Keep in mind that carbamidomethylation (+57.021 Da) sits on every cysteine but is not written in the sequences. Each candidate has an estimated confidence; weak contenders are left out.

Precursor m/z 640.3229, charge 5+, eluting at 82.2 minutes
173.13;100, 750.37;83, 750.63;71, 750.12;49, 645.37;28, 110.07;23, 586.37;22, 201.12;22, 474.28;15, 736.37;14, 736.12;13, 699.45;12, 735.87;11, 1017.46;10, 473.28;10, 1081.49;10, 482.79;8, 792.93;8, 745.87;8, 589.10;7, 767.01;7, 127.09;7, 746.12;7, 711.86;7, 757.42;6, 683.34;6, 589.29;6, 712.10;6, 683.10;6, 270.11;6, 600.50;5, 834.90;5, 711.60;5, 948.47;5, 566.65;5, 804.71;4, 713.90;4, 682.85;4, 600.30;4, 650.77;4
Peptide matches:
- SLGPDWDDKELEDLASHPLDQHLIQLGR: 90%
Chemical formula: C140H217N39O47 | Mass error: -0.2 ppm | Share of listed intensity explained: 45% | Cleavages seen: 11 of 27 | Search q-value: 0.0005 | Observed mass: 3196.578 Da | Cleavage: one end was not made by the enzyme
Explained peaks:
173.13;100 (a2), 750.37;83 (unassigned), 750.63;71 (unassigned), 750.12;49 (unassigned), 645.37;28 (y11^2), 110.07;23 (Imm-H), 586.37;22 (y5), 201.12;22 (b2), 474.28;15 (y8-17^2), 736.37;14 (unassigned), 736.12;13 (unassigned), 699.45;12 (y6), 735.87;11 (unassigned), 1017.46;10 (unassigned), 473.28;10 (y4), 1081.49;10 (unassigned), 482.79;8 (y8^2), 792.93;8 (y14^2), 745.87;8 (unassigned), 589.10;7 (unassigned), 767.01;7 (unassigned), 127.09;7 (unassigned), 746.12;7 (unassigned), 711.86;7 (unassigned), 757.42;6 (y13^2), 683.34;6 (unassigned), 589.29;6 (unassigned), 712.10;6 (unassigned), 683.10;6 (unassigned), 270.11;6 (int. GPD), 600.50;5 (y26^5+i), 834.90;5 (unassigned), 711.60;5 (unassigned), 948.47;5 (y24^3), 566.65;5 (y15^3), 804.71;4 (unassigned), 713.90;4 (y12^2), 682.85;4 (unassigned), 600.30;4 (y26^5), 650.77;4 (unassigned)

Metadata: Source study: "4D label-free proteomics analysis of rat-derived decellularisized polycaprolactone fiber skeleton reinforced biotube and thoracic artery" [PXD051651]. Sample species: Rattus norvegicus. The study profiles the proteins in two decellularized rat-derived scaffolds to judge their capacity to induce vascular regeneration as vascular grafts. It compares a decellularized polycaprolactone fiber skeleton reinforced biotube with decellularized thoracic artery using label-free proteomics. Experimental condition: material: decellularized polycaprolactone fiber reinforced biotube. Protein digestion was performed with trypsin. Acquisition: HCD on Orbitrap Fusion.